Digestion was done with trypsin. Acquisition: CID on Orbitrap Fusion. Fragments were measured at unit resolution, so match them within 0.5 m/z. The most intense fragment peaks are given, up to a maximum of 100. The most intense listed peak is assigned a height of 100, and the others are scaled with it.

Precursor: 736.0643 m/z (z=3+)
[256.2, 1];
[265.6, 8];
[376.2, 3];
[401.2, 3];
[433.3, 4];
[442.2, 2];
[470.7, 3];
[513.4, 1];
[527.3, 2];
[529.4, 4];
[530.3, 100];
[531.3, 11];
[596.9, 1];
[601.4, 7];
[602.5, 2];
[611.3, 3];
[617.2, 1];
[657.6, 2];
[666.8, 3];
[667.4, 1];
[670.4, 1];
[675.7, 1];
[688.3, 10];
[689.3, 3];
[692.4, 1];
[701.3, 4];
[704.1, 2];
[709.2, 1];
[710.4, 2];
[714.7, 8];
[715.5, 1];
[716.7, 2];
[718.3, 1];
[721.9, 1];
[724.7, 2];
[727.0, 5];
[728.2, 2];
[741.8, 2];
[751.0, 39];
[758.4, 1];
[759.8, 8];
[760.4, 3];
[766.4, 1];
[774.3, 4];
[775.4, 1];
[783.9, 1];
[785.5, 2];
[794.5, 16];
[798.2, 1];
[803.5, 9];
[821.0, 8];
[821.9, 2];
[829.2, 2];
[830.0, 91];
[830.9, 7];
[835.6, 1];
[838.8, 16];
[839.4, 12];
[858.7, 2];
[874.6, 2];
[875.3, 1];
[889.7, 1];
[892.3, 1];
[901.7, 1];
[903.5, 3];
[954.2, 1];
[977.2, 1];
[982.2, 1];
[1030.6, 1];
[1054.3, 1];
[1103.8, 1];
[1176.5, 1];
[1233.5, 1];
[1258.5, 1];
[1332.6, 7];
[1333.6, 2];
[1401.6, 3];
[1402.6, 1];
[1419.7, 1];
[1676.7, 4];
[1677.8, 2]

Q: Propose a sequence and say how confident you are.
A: VTVTPIYTDGEGVSVSAPGK(+229.16), probability 99%

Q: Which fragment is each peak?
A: y_3 530.3 | b_17-H2O++ 830.0 | b_15-H2O++ 751.0 | b_16-H2O++ 794.5 | b_17++ 838.8 | y_3 isotope 531.3 | y_5 688.3 | b_16++ 803.5 | y_3++ 265.6 | b_15++ 759.8 | y_4 601.4 | b_13 1332.6 | b_17 1676.7 | b_14-H2O++ 701.3 | y_2 433.3 | b_7 774.3 | y_1 376.2 | b_4 401.2 | b_14-H2O 1401.6 | b_6 611.3 | y_16++ 903.5 | y_5 isotope 689.3 | b_17 isotope 1677.8 | b_13 isotope 1333.6 | y_13++ 716.7 | b_14++ 710.4 | y_4 isotope 602.5 | b_14-H2O isotope 1402.6 | b_7 isotope 775.4 | b_14 1419.7 | b_11 1176.5

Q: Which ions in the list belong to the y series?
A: y1, y2, y3, y4, y5, y13 and y16.

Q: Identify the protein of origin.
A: Collagen alpha-1(XIV) chain (COL14A1, Q05707), residues 806 to 825.

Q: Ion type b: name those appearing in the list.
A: b4, b6, b7, b11, b13, b14, b15, b16 and b17.